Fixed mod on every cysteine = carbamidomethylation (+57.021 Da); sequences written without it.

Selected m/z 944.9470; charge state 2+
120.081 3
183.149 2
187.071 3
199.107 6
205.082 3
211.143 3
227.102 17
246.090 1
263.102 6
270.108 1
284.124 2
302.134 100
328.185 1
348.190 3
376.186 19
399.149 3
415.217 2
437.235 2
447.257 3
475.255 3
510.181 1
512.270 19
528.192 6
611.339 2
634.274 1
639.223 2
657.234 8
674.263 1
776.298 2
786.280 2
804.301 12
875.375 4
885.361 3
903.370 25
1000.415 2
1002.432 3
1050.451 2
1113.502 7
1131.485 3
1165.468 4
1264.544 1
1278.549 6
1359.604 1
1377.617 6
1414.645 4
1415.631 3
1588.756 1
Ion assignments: [(120.081, "immonium F"), (183.149, "int. PL-28"), (187.071, "y2-18"), (199.107, "int. PE-28"), (205.082, "y2"), (211.143, "int. PL"), (227.102, "int. PE"), (263.102, "b2"), (270.108, "int. PGD"), (284.124, "y3-18"), (302.134, "y3"), (328.185, "int. DIV"), (348.190, "a3"), (376.186, "b3"), (399.149, "int. PGDE"), (415.217, "y4"), (437.235, "int. PLPE"), (447.257, "a4"), (475.255, "b4"), (512.270, "y5"), (528.192, "int. PGDEE"), (611.339, "y6"), (657.234, "int. PGDEEE"), (1002.432, "b9"), (1131.485, "b10"), (1278.549, "b11"), (1359.604, "b12-18"), (1377.617, "b12"), (1414.645, "y13")]
Best hit: FDIVPGDEEEFVPLPEG
Match probability: 99%
PTMs: none | Molecular formula: C87H125N17O30 | Intensity explained: 77% | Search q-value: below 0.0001 | Precursor neutral mass: 1887.879 Da

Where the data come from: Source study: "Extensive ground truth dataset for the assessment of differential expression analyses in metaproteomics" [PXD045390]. enzyme=trypsin. Fragmentation: HCD; instrument: Orbitrap Exploris 480.